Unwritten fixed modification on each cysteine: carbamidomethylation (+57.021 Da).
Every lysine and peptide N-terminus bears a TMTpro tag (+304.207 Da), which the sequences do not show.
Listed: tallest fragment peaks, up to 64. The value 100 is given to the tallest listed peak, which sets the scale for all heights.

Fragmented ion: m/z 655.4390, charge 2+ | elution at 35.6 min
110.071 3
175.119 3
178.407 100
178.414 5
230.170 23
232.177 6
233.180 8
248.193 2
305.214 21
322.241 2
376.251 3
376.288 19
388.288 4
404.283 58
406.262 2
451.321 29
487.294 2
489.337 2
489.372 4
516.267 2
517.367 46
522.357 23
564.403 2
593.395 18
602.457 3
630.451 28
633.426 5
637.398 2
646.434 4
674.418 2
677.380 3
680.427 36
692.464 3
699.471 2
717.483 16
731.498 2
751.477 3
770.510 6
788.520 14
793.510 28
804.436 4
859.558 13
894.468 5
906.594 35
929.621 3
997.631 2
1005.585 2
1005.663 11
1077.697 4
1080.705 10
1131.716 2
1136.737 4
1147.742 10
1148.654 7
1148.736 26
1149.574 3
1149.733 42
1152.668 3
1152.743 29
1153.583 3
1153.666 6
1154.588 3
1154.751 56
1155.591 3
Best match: VIISAAK
Reliability: 0.99
PTMs: only the fixed ones | Calculated monoisotopic mass: 1308.8626 Da | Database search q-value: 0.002 | Protein: DNA polymerase delta catalytic subunit (POLD1, P28340) | Species: Homo sapiens | Measured neutral mass: 1308.863 Da
What each peak is: cleaved tag = 305.214; a1 = 376.288; b1 = 404.283; y1 = 451.321; a2 = 489.372; b2 = 517.367; y2 = 522.357; y3 = 593.395; a3 = 602.457; b3 = 630.451; parent-H2O++ = 646.434; y4 = 680.427; b4-H2O = 699.471; b4 = 717.483; b5-H2O = 770.510; b5 = 788.520; y5 = 793.510; b6 = 859.558; y6 = 906.594

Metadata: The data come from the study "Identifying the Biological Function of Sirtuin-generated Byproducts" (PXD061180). The sample derives from Homo sapiens. Recorded for this sample: strain: HCT116; material: cell lysate; extract: soluble fraction after 48-58 °C heat gradient; multiplexed treatments: water control, O-acetyl-ADP-ribose, ADP-ribose, nicotinamide, NAD, AMP (1 mM each). The peptides result from digestion with trypsin. Precursors were fragmented using HCD; instrument: Orbitrap Fusion Lumos.